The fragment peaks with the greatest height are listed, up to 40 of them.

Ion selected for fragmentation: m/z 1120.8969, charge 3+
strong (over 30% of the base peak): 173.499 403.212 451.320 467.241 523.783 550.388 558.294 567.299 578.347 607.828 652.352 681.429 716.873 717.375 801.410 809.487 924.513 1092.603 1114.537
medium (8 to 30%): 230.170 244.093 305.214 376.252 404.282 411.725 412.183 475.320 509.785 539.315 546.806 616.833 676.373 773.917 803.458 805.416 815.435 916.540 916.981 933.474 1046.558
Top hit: [+304.2071]-ATTPQLTDVSEDLDQQSLPSEPEEALSR - about even, 60%
Measured neutral mass: 3359.669 Da
Identified fragments: 305.214 = cleaved tag, 376.252 = b1, 558.294 = y5-NH3, 578.347 = b3, 801.410 = y7, 803.458 = b5, 916.540 = b6, 1114.537 = y10

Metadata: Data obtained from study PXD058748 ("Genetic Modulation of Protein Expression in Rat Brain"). This sample is of Rattus norvegicus origin. Digestion: trypsin. Mass spectrometer: Orbitrap Fusion. Fragmentation method: HCD.